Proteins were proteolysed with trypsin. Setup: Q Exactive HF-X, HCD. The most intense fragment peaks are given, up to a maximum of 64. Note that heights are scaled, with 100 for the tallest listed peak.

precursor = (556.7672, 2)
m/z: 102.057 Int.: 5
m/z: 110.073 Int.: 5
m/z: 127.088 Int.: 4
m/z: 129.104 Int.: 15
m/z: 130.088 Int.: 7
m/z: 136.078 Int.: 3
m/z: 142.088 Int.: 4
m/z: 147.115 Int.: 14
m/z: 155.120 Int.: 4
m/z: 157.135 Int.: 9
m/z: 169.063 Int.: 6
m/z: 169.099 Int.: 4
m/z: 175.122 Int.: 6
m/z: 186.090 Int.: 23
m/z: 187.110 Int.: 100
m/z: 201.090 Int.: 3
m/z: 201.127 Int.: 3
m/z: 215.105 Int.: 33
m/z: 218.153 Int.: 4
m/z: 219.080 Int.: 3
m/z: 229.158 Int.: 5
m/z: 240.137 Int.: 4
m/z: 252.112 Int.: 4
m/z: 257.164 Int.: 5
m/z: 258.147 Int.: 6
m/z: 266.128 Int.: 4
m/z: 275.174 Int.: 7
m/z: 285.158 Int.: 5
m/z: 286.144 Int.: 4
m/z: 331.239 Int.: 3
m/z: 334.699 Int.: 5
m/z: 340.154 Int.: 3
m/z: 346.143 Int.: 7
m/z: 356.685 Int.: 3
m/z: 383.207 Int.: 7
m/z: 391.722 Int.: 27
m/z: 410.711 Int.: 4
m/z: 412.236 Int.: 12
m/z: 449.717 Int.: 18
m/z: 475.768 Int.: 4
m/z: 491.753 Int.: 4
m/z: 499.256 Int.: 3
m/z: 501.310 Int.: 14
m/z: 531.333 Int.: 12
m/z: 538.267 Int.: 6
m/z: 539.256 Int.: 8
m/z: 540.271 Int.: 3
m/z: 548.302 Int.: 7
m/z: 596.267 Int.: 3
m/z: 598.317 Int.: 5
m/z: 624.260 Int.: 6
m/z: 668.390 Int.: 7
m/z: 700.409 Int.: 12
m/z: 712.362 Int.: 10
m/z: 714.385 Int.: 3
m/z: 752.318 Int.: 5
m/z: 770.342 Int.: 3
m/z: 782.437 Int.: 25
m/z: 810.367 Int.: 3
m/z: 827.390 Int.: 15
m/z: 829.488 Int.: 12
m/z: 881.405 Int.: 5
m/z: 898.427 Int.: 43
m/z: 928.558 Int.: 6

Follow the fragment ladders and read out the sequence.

Precursor at m/z 556.7672 and 2+, hence neutral mass 1111.520 Da.

y ions, from the C-terminus, starting at water plus a proton (19.018):
y1 147.115: +128.097 = K
y2 275.174: +128.059 = Q
y3 412.236: +137.062 = H
y4 598.317: +186.081 = W
y5 712.362: +114.045 = N
y6 827.390: +115.028 = D
y7 898.427: +71.037 = A
Spacing between the final y ion and MH+: 214.10 = possibly D + V

For the b series, read from the N-terminus and start from a proton (1.007):
b2 215.105: +214.098 = possibly D + V
b3 286.144: +71.039 = A

Reading, N- to C-terminus: [214.098 Da]ADNWHQK (unresolved stretches are given as masses).

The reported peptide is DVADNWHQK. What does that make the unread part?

214.098 Da is DV, whose residues add up to 214.095.
Calculated mass 1111.505 Da; observed 1111.520 Da.

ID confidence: 99%
Annotation: 110.073 = Imm-H; 129.104 = y1-H2O; 130.088 = y1-NH3; 147.115 = y1; 187.110 = a2; 215.105 = b2; 257.164 = y2-H2O; 258.147 = a3; 266.128 = HQ internal; 275.174 = y2; 286.144 = b3; 356.685 = y5++; 412.236 = y3; 449.717 = y7++; 499.256 = y8++; 598.317 = y4; 712.362 = y5; 810.367 = y6-NH3; 827.390 = y6; 881.405 = y7-NH3; 898.427 = y7